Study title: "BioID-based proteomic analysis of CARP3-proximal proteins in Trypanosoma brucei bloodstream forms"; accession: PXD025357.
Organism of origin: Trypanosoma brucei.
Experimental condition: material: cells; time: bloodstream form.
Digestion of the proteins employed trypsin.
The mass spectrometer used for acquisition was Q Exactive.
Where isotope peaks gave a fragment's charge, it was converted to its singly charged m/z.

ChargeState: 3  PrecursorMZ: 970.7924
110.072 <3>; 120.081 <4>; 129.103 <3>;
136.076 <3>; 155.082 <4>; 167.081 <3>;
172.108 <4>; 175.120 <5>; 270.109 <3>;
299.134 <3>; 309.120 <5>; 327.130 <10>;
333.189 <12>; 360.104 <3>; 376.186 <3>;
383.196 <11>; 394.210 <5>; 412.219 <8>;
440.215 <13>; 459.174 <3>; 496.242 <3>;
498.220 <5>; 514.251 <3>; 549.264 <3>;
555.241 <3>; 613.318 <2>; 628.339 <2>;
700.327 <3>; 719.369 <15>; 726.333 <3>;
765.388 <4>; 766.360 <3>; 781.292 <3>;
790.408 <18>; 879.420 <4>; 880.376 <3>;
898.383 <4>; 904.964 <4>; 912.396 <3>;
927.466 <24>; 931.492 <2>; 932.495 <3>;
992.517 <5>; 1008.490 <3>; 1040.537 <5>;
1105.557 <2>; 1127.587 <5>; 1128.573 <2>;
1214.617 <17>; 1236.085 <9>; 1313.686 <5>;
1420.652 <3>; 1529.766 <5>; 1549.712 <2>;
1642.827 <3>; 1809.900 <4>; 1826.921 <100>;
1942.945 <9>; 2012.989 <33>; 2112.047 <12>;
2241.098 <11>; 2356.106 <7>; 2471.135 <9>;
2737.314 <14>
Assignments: 175.120 -> y(1), 333.189 -> y(3), 549.264 -> y(5), 719.369 -> y(7), 790.408 -> y(8), 927.466 -> y(9), 1040.537 -> y(10), 1127.587 -> y(11), 1214.617 -> y(12), 1313.686 -> y(13), 1529.766 -> y(15), 765.388 -> y(15)^2+, 1642.827 -> y(16), 1826.921 -> y(18), 2012.989 -> y(20), 2112.047 -> y(21), 2241.098 -> y(22), 2356.106 -> y(23), 2471.135 -> y(24), 1236.085 -> y(24)^2+, 270.109 -> b(3), 327.130 -> b(4), 440.215 -> b(5), 555.241 -> b(6), 898.383 -> b(9), 1809.900 -> y(18)-17, 904.964 -> y(18)-18^2+, 309.120 -> b(4)-18, 781.292 -> b(8)-18, 880.376 -> b(9)-18, 299.134 -> a(4), 412.219 -> a(5), 155.082 -> int. GP, 360.104 -> int. DDE, 383.196 -> int. PGLD, 459.174 -> int. DDEV, 498.220 -> int. PGLDD, 514.251 -> int. PSLSE, 613.318 -> int. PSLSEV, 110.072 -> H immonium
Sequence: DGPGLDDEVADPSLSEVSSLHAGLTDSAR (99%)
Mods: none; Elemental formula: C120H192N34O50; Calculated mass: 2909.3527 Da; Error: +0.9 ppm; Explained intensity: 81%; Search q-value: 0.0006; Protein match: adenylate cyclase (Tb07.2F2.250, Q57VK7); Neutral mass: 2909.355 Da